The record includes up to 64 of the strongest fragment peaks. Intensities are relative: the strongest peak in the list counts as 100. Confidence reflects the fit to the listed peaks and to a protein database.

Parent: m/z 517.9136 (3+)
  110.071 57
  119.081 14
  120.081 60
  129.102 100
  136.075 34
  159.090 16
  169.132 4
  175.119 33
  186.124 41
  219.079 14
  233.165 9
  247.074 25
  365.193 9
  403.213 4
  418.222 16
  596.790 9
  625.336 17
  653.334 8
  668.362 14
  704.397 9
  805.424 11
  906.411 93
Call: MDLTGKPEFDGWR
Posterior probability: 90%
Alternatives: none
Chemical formula: C69H102N18O21S; Calculated mass: 1550.7188 Da; Error: +0.1 ppm; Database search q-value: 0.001; From protein: RNA pyrophosphohydrolase (rppH, Q88CN4); Residues: 113-125; Protein's organism: Pseudomonas putida
Explained peaks: y(1) (175.119) | y(3) (418.222) | y(7) (906.411) | y(10)^2 (596.790) | y(11)^2 (653.334) | b(2) (247.074) | a(2) (219.079) | int. GK (186.124) | imm. F (120.081) | imm. W (159.090)

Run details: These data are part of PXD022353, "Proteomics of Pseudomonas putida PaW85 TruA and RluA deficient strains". Sample species: Pseudomonas putida KT2440. The study asks how loss of the tRNA pseudouridine synthases TruA or RluA changes the proteome of Pseudomonas putida, in relation to an elevated mutation frequency. Wild-type, truA deletion and rluA deletion strains were grown in three independent cultures each to mid-log phase and compared by label-free whole-cell proteomics. Conditions of this sample: strain: PaW85 (KT2440 isogenic); material: whole cells; genotype: wild type; medium: M9 glucose + casamino acids; time: mid-log phase. Proteolytic enzyme: trypsin. Which instrument? LTQ Orbitrap XL.